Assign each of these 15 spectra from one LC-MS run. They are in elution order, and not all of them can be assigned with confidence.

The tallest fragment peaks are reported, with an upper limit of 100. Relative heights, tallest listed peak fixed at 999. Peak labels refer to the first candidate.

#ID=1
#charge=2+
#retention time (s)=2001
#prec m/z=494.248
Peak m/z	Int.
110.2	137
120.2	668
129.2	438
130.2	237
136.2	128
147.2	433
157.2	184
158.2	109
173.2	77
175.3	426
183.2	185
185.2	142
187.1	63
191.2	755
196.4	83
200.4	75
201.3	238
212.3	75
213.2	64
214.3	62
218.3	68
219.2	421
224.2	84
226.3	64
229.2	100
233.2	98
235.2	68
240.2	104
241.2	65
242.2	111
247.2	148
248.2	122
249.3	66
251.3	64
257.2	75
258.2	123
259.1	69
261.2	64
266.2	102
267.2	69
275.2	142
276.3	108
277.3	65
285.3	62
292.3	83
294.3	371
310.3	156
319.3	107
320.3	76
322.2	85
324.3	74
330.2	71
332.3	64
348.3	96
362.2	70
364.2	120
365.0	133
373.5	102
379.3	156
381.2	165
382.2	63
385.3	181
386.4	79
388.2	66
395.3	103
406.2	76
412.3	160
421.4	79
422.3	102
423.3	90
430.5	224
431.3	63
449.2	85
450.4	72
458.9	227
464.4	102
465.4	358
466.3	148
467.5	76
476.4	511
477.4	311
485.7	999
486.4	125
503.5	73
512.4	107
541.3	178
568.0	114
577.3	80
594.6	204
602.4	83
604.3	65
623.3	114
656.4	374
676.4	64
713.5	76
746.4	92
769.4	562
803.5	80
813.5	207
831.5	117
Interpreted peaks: 110.2 (immonium H), 120.2 (immonium F), 129.2 (y1-H2O), 147.2 (y1), 191.2 (a2), 219.2 (b2), 257.2 (y2-H2O), 258.2 (y2-NH3), 275.2 (y2), 332.3 (b3), 385.3 (y6^2+), 395.3 (y3-NH3), 412.3 (y3), 458.9 (y7^2+), 485.7 (prec-H2O^2+), 541.3 (y4), 656.4 (y5), 713.5 (b6), 769.4 (y6)
Top hit: AFLDEHQK 0.99
Explained intensity: 39%

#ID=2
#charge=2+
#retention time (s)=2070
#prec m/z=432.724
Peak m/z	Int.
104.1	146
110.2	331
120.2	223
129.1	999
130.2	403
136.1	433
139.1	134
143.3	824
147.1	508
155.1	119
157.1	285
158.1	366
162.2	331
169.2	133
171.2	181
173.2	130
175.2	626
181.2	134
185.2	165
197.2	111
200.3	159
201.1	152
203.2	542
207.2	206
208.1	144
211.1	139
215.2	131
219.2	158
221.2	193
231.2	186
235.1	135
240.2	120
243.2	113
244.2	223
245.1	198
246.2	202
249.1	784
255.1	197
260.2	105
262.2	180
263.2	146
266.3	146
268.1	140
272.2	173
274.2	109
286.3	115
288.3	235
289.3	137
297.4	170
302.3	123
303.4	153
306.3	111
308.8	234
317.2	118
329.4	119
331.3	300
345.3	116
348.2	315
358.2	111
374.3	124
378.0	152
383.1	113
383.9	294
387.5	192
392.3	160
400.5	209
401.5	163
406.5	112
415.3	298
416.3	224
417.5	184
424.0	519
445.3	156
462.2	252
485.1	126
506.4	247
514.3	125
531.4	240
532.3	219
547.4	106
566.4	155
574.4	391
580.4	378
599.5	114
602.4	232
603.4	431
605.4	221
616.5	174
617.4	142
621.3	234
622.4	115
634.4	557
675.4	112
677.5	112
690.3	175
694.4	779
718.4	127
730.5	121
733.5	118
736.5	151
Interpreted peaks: 175.2 (y1), 203.2 (a2), 231.2 (b2), 274.2 (a3), 288.3 (y2), 424.0 (prec-H2O^2+), 634.4 (y6), 690.3 (b7)
Top hit: ETASSTLR 0.45; else MVQAYPR 0.20; else another sequence or form 0.35
Another sequence also explains some of the peaks.

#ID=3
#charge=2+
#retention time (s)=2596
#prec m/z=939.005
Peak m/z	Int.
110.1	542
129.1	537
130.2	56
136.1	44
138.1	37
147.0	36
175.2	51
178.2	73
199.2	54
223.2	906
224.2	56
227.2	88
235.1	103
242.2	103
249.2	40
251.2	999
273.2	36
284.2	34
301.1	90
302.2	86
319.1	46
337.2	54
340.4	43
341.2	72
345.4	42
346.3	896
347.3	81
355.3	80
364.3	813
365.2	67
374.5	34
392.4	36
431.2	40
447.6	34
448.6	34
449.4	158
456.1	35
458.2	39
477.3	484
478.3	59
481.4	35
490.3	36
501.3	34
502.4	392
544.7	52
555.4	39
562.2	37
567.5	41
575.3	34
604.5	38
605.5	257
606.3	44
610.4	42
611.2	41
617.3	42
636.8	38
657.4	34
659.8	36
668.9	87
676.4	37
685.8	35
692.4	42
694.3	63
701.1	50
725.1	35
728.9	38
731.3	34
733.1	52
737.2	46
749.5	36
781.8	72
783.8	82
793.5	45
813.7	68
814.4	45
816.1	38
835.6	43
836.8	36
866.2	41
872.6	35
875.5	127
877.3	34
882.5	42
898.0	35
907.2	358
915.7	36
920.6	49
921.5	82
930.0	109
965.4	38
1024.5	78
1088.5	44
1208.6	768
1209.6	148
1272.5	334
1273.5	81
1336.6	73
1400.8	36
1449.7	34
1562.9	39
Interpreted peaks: 175.2 (y1), 223.2 (a2), 251.2 (b2), 346.3 (b3-H2O), 364.3 (b3), 365.2 (b3 iso1), 449.4 (a4), 477.3 (b4), 478.3 (b4 iso1), 502.4 (y4), 605.5 (b5), 617.3 (y5), 636.8 (y11^2+), 731.3 (y6), 930.0 (prec-H2O^2+), 1088.5 (y9), 1272.5 (y11), 1273.5 (y11 iso1), 1400.8 (y12)
Top hit: HILLKPSPIM[+15.9949]NDQQAR 0.99
Explained intensity: 48%

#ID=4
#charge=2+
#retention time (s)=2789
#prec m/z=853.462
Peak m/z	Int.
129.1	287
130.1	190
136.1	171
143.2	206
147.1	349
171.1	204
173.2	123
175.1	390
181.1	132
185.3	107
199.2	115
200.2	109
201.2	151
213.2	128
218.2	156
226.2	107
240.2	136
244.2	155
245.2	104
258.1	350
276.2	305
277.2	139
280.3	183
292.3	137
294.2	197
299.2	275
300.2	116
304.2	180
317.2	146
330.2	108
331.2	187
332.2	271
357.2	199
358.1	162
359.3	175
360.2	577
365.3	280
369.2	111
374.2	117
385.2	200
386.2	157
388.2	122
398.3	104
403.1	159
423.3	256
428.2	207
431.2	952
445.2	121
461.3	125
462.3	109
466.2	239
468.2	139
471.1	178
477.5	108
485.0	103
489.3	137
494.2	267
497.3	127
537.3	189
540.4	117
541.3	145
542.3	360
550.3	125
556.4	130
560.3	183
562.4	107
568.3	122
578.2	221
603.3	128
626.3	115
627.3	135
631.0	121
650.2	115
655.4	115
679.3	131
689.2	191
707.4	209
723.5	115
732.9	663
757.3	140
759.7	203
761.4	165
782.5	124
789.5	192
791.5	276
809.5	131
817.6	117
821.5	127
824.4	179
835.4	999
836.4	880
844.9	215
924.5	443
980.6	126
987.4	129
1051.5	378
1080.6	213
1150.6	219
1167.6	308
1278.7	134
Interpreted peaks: 136.1 (immonium Y), 143.2 (b2), 175.1 (y1), 431.2 (y3), 603.3 (y5), 626.3 (b7), 732.9 (y14^2+), 761.4 (y7), 782.5 (b9 or y15^2+), 924.5 (y8), 1080.6 (y10), 1167.6 (y11)
Top hit: AAVPTVSGVYTGTAQKR 0.98
Explained intensity: 19%; Protein match: Uncharacterized protein (SPN3US_0022, G5DEB5)

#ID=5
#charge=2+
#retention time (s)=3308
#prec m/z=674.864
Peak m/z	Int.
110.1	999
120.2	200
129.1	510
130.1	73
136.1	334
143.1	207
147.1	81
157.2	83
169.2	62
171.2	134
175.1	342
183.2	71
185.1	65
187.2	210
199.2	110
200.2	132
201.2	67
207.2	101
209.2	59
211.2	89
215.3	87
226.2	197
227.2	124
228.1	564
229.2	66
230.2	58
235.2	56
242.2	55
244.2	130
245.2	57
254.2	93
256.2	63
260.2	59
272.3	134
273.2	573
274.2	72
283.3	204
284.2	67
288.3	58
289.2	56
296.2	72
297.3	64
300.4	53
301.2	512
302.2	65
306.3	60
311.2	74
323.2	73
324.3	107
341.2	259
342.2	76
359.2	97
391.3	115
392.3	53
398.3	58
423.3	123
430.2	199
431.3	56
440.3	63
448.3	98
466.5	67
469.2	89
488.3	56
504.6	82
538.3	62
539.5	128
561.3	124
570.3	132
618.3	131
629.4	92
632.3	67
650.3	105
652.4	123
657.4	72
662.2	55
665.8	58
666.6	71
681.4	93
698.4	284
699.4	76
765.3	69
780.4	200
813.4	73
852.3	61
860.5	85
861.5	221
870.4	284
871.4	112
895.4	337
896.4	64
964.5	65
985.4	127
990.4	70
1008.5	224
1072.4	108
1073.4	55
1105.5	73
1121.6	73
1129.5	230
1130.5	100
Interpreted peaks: 120.2 (immonium F), 175.1 (y1), 200.2 (a2), 211.2 (b2-NH3), 228.1 (b2), 323.2 (b3-H2O), 324.3 (b3-NH3), 341.2 (b3), 423.3 (y3), 448.3 (y7^2+), 538.3 (y4), 561.3 (y9^2+), 618.3 (y10^2+), 652.4 (y5), 780.4 (y6), 895.4 (y7), 896.4 (y7 iso1), 1008.5 (y8), 1121.6 (y9)
Top hit: INLLDKNDFTR 0.99
Explained intensity: 24%

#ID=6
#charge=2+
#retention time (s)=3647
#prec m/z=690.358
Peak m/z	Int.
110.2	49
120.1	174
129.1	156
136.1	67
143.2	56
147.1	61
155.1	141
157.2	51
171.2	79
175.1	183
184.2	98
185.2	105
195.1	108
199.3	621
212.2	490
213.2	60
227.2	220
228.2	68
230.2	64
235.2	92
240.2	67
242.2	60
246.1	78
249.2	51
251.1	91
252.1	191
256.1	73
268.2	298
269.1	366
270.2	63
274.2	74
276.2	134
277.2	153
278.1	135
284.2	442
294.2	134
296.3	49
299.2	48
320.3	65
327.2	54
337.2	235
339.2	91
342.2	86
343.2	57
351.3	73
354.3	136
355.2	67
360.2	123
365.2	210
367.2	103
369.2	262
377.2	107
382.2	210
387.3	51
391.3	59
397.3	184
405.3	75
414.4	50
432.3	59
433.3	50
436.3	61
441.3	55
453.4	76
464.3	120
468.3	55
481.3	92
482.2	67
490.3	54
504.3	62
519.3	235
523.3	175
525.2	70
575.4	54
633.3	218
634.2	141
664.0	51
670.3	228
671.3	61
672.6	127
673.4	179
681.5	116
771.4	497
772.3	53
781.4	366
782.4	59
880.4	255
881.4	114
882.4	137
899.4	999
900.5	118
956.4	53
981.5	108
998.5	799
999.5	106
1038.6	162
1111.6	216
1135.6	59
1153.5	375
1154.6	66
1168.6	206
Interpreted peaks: 120.1 (immonium F), 136.1 (immonium Y), 157.2 (y1-H2O), 175.1 (y1), 184.2 (a2), 195.1 (b2-NH3), 212.2 (b2), 246.1 (y2), 251.1 (b3-H2O), 252.1 (b3-NH3), 269.1 (b3), 342.2 (y3-H2O), 354.3 (a4), 360.2 (y3), 365.2 (b4-NH3), 382.2 (b4), 453.4 (a5), 464.3 (b5-NH3), 481.3 (b5), 523.3 (y4), 633.3 (y11^2+), 670.3 (y5), 671.3 (y5 iso1), 681.5 (prec-H2O^2+), 771.4 (y6), 772.3 (y6 iso1), 882.4 (y7-NH3), 899.4 (y7), 900.5 (y7 iso1), 998.5 (y8), 999.5 (y8 iso1), 1111.6 (y9), 1168.6 (y10)
Top hit: NPGLVQTFYNAR 0.99
Explained intensity: 46%

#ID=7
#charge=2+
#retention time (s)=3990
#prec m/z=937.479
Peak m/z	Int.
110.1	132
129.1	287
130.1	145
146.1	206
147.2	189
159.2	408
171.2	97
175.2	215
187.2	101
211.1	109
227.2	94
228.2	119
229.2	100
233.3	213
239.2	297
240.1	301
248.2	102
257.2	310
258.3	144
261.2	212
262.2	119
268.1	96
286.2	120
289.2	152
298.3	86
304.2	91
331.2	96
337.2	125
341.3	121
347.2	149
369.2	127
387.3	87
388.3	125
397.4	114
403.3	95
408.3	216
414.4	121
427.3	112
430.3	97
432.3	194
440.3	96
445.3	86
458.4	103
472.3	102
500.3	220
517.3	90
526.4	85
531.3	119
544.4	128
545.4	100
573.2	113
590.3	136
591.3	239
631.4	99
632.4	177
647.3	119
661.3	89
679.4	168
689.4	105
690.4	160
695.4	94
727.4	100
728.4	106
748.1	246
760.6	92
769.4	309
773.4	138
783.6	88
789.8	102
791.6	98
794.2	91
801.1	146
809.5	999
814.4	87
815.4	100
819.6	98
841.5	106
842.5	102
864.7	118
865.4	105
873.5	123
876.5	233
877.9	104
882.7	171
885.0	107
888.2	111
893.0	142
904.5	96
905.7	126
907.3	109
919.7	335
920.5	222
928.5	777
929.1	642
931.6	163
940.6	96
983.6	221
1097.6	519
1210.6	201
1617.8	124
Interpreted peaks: 110.1 (immonium H), 175.2 (y1), 239.2 (b2-H2O), 240.1 (b2-NH3), 257.2 (b2), 286.2 (y2-H2O), 304.2 (y2), 337.2 (b3-NH3), 432.3 (y4), 500.3 (b4-NH3), 517.3 (b4), 531.3 (y5), 632.4 (y6), 647.3 (b5-NH3), 679.4 (y12^2+), 769.4 (y7), 809.5 (y14^2+), 873.5 (b7-H2O or y15^2+), 882.7 (y8), 928.5 (prec-H2O^2+), 983.6 (y9), 1097.6 (y10), 1210.6 (y11), 1617.8 (y14)
Top hit: QQPYFINTLHTVAGER 0.99
Explained intensity: 37%

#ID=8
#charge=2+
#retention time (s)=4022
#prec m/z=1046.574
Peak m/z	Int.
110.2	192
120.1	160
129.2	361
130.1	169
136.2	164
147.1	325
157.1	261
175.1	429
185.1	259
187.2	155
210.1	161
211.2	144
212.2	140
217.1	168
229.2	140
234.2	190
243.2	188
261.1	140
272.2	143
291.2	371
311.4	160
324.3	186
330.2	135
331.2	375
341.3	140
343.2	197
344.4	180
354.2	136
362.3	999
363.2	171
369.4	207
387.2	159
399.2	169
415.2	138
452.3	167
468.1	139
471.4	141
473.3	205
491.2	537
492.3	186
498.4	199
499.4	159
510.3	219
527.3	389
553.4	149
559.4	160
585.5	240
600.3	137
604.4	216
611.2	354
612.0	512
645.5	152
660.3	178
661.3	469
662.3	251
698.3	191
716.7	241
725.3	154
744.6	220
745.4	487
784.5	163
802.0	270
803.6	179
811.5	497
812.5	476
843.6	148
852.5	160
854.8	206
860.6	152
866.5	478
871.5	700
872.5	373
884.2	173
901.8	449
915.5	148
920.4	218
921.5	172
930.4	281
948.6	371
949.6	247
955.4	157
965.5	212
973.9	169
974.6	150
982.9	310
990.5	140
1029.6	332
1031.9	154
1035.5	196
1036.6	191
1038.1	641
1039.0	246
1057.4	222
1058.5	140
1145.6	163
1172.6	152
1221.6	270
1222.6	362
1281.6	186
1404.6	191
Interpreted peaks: 110.2 (immonium H), 129.2 (a1 or y1-H2O), 147.1 (y1), 217.1 (y2-NH3), 234.2 (y2), 291.2 (y3), 341.3 (a3), 362.3 (y4), 363.2 (y4 iso1), 491.2 (y5), 492.3 (y5 iso1), 498.4 (b4), 604.4 (y6), 661.3 (y7), 662.3 (y7 iso1), 698.3 (b6), 745.4 (b14^2+ or y15-H2O^2+), 811.5 (b7), 871.5 (y9), 872.5 (y9 iso1), 948.6 (b8), 949.6 (b8 iso1), 1035.5 (b9), 1057.4 (y11), 1058.5 (y11 iso1), 1221.6 (b11), 1281.6 (y13)
Top hit: RVIESLIHSGEPLGLEAGSK 0.99
Explained intensity: 35%

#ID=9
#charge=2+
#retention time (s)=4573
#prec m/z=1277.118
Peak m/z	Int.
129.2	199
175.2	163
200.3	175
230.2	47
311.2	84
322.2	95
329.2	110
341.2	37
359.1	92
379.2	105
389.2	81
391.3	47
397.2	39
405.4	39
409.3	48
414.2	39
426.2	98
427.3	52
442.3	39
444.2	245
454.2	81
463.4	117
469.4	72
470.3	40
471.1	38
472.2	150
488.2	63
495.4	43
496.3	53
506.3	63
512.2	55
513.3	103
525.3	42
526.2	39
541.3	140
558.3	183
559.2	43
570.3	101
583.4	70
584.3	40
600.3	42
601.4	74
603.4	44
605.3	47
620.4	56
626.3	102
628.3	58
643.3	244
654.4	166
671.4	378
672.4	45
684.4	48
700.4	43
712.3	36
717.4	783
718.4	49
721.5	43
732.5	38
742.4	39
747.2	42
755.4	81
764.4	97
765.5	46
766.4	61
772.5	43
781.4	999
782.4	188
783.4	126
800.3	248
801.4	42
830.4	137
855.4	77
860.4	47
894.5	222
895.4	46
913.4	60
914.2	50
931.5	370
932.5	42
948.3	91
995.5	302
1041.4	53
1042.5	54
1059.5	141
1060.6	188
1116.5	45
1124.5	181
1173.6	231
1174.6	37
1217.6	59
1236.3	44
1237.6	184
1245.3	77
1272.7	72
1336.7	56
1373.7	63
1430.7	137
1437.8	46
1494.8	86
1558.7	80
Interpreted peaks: 175.2 (y1), 200.3 (b2), 311.2 (b3-H2O), 322.2 (y2), 329.2 (b3), 426.2 (b4-H2O), 444.2 (b4), 469.4 (y3), 541.3 (b5-NH3), 558.3 (b5), 559.2 (b5 iso1), 570.3 (y4), 643.3 (a6), 654.4 (b6-NH3), 671.4 (b6), 672.4 (b6 iso1), 684.4 (y5), 764.4 (y6-NH3), 765.5 (y6-NH3 iso1), 772.5 (a7), 781.4 (y6), 800.3 (b7), 801.4 (b7 iso1), 830.4 (b15^2+), 894.5 (y7), 895.4 (y7 iso1), 913.4 (b8-H2O), 931.5 (b8), 932.5 (b8 iso1), 995.5 (y8), 1041.4 (b9-H2O), 1042.5 (b9-NH3), 1059.5 (b9), 1116.5 (b10), 1124.5 (y9), 1217.6 (b11), 1237.6 (y10), 1336.7 (y11), 1437.8 (y12), 1494.8 (y13), 1558.7 (b14)
Top hit: AKEDNIEMQGTVLETLPNTM[+15.9949]FR 0.99
Explained intensity: 55%

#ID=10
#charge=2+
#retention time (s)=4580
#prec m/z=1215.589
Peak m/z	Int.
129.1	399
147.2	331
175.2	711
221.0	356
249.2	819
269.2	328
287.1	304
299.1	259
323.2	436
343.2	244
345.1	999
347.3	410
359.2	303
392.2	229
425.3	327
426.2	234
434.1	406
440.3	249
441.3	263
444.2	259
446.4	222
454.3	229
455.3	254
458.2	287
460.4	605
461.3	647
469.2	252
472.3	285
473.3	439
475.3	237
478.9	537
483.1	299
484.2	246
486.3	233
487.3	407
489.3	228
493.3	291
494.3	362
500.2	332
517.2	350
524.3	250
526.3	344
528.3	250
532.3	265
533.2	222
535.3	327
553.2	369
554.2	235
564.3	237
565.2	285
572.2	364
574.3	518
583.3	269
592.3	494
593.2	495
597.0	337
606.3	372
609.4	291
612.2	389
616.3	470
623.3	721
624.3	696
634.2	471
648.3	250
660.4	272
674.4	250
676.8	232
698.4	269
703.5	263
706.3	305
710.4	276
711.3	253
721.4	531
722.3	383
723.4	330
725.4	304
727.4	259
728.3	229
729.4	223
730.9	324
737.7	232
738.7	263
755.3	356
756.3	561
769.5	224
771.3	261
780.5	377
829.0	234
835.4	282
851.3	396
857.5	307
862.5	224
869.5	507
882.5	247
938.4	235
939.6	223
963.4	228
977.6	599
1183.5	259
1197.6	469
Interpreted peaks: 147.2 (y1), 221.0 (a2), 249.2 (b2), 345.1 (y3), 434.1 (b4), 473.3 (y4), 517.2 (b5-H2O), 535.3 (b5), 574.3 (y5), 634.2 (b6), 721.4 (y6), 835.4 (y7), 862.5 (b8), 977.6 (y9)
Top hit: M[+15.9949]TGQTVLDIDAYEAANFTKPTK 0.90
Explained intensity: 19%; Protein match: Uncharacterized protein (SPN3US_0065, G5DEF8)

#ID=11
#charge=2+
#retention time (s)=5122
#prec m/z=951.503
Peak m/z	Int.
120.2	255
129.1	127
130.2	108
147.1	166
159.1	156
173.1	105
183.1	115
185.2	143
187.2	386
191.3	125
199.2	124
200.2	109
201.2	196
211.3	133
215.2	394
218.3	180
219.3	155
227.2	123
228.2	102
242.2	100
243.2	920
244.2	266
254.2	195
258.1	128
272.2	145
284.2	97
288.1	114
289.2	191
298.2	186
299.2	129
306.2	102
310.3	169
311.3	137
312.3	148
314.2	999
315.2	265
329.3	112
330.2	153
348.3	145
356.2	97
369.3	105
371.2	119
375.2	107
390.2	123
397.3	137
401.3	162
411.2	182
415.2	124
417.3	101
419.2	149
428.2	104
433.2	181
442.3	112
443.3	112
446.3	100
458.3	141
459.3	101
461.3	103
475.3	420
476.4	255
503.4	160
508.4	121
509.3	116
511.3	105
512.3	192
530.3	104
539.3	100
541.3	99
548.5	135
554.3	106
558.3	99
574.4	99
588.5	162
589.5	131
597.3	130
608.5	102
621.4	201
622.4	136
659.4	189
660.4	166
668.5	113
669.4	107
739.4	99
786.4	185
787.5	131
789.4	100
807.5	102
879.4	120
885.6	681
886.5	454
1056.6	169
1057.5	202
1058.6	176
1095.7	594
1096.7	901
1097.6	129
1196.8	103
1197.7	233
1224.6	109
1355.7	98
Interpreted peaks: 120.2 (immonium F), 129.1 (y1-H2O), 147.1 (y1), 159.1 (immonium W), 215.2 (a2), 218.3 (y2), 243.2 (b2), 272.2 (y3-NH3), 289.2 (y3), 314.2 (b3), 433.2 (a4), 461.3 (b4), 475.3 (y4), 530.3 (b5-H2O), 548.5 (y10^2+ or b5), 588.5 (y5), 659.4 (y6), 789.4 (b8-H2O), 807.5 (b8), 885.6 (y8), 886.5 (y8 iso1), 1095.7 (y10), 1096.7 (b11-H2O), 1097.6 (b11-H2O iso1), 1196.8 (y11)
Top hit: IEAFSGTTPLPEALWAAK 0.99
Explained intensity: 43%; Protein match: Putative endodeoxyribonuclease (SPN3US_0206, G5DEU9)

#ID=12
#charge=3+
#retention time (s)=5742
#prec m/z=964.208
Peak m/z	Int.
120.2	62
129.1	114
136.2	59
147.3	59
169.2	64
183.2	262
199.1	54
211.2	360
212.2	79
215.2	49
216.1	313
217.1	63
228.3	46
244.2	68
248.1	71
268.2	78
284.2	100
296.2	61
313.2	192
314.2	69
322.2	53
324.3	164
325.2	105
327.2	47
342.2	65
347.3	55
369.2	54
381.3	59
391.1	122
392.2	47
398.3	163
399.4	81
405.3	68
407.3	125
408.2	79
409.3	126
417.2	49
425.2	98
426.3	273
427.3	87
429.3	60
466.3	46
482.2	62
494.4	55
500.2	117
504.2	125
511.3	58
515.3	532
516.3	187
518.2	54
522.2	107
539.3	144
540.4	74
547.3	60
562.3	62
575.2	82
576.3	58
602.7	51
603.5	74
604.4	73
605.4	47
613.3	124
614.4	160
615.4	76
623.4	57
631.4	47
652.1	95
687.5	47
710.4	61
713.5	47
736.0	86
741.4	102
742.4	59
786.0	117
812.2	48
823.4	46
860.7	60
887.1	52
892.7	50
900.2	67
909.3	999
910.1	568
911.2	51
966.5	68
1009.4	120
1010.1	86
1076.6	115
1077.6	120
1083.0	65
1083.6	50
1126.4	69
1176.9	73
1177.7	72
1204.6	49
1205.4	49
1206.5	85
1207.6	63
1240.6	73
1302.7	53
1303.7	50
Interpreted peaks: 120.2 (immonium F), 129.1 (y1-H2O), 199.1 (b2-NH3), 216.1 (b2), 248.1 (y2), 313.2 (b3), 347.3 (y3), 398.3 (a4), 409.3 (b4-NH3), 426.3 (b4), 427.3 (b4 iso1), 515.3 (y5), 516.3 (y5 iso1), 522.2 (b5-NH3), 539.3 (b5), 614.4 (y6), 615.4 (y6 iso1), 710.4 (b7-NH3), 713.5 (y7), 860.7 (y16^2+), 909.3 (y17^2+), 1009.4 (y19^2+), 1076.6 (y10)
Top hit: TNPLLTSFSLPPFSAIKPEHVVPAVTK 0.99
Explained intensity: 39%

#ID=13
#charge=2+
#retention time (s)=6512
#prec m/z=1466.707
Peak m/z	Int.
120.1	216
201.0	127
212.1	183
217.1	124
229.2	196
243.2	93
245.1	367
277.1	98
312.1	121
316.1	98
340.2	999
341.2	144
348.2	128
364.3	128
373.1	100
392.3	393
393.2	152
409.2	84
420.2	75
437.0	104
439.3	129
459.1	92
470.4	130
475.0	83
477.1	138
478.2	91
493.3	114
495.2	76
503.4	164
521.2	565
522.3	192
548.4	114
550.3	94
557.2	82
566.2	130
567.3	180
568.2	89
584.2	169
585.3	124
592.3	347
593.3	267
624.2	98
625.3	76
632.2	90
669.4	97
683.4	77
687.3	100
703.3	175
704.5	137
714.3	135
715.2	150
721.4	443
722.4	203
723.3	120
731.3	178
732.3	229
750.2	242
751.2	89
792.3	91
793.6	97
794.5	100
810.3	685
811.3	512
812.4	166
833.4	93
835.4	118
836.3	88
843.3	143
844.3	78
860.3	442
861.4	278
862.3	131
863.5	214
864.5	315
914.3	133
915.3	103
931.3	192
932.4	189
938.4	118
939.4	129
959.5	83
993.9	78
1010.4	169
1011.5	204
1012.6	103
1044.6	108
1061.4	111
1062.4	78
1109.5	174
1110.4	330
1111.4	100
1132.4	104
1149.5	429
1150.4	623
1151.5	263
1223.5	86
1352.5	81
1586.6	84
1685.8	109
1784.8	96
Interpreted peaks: 120.1 (immonium F), 201.0 (b2), 316.1 (b3), 566.2 (y5), 732.3 (b7-H2O), 750.2 (b7), 751.2 (b7 iso1), 792.3 (y7-H2O), 810.3 (y7), 835.4 (a8), 863.5 (b8), 938.4 (y8), 1010.4 (b9), 1109.5 (b10), 1110.4 (b20^2+), 1132.4 (y10-NH3), 1149.5 (y10)
Top hit: AEDAPEHLFVLEYAVVPNQPFFEAEA 0.99
Explained intensity: 20%; Protein match: Uncharacterized protein (SPN3US_0199, G5DEU2)

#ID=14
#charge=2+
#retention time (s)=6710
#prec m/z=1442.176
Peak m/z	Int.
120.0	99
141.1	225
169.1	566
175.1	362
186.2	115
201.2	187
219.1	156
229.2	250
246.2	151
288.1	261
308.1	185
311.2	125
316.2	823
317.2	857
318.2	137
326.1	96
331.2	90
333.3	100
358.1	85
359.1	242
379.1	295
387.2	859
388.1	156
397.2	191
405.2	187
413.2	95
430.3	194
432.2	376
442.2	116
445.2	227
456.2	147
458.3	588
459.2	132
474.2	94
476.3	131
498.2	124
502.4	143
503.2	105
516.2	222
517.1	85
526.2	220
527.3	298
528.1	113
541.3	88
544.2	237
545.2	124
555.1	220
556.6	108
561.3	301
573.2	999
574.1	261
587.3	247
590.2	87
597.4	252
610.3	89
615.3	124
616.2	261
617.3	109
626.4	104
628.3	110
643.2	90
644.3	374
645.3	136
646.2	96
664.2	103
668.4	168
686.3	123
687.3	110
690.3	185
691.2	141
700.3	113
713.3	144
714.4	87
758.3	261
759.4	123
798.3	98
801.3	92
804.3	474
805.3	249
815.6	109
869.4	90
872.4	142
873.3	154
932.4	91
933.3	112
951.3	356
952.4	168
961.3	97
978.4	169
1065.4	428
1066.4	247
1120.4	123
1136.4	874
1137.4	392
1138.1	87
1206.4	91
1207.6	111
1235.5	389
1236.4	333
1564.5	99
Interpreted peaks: 120.0 (immonium F), 175.1 (y1), 201.2 (a2), 229.2 (b2 or y2-NH3), 246.2 (y2), 308.1 (b3-H2O), 317.2 (y3), 326.1 (b3), 379.1 (b4-H2O), 397.2 (b4), 432.2 (y4), 516.2 (a5), 526.2 (b5-H2O), 544.2 (b5 or y5-NH3), 561.3 (y5), 587.3 (a6), 597.4 (b6-H2O), 615.3 (b6), 668.4 (b7-H2O), 686.3 (b7), 690.3 (y6), 801.3 (b8), 804.3 (y7), 805.3 (y7 iso1), 872.4 (b9), 951.3 (y8), 952.4 (y8 iso1), 1065.4 (y9), 1066.4 (y9 iso1), 1136.4 (y10), 1137.4 (y10 iso1), 1206.4 (b12), 1235.5 (y11), 1236.4 (y11 iso1)
Top hit: EVPAFAADANGYLDTLVANFNEEDAAR 0.99
Explained intensity: 43%

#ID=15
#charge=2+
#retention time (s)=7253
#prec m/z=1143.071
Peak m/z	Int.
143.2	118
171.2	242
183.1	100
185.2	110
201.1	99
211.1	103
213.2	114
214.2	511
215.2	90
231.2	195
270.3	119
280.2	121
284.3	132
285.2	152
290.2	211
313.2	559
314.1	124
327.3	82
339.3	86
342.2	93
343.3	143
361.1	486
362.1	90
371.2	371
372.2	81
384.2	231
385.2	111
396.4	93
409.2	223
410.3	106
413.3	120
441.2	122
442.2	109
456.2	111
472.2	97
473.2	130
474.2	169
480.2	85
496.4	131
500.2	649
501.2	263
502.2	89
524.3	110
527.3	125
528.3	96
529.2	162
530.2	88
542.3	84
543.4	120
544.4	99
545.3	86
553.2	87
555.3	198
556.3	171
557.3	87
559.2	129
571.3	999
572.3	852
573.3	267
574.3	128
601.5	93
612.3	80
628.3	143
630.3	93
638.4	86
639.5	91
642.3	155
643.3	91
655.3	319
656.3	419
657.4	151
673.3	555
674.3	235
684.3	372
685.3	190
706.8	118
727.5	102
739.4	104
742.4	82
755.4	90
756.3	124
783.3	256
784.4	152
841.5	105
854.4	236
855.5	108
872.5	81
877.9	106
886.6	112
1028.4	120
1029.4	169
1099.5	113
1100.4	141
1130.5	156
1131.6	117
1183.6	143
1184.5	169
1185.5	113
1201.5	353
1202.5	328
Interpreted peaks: 213.2 (y2-H2O), 214.2 (b2), 231.2 (y2), 285.2 (a3), 313.2 (b3), 384.2 (b4), 413.3 (a5), 441.2 (b5), 496.4 (y5-H2O), 555.3 (b6-NH3), 655.3 (b7-H2O), 656.3 (b7-NH3), 657.4 (b7-NH3 iso1), 673.3 (b7), 674.3 (b7 iso1), 1130.5 (b11), 1131.6 (b11 iso1), 1183.6 (b12-H2O), 1201.5 (b12), 1202.5 (b12 iso1)
Top hit: VNVAGMTPDNMAPLC[+57.0215]EAIVAVL 0.90
Explained intensity: 28%

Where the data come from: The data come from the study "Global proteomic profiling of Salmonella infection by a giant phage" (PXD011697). Source organism: Salmonella phage SPN3US. Cells pelleted, boiled in SDS buffer, separated on 12% SDS-PAGE, each lane cut into six slices, reduced (TCEP), alkylated (iodoacetamide), trypsin digested in gel; HPLC-ESI-MS/MS on Orbitrap Fusion Lumos. The sample: material: cells; medium: M9CA medium with glucose. Enzyme used for proteolysis: trypsin. Spectra were acquired on Orbitrap Fusion Lumos. Fragment masses are of low resolution, good to about 0.5 m/z.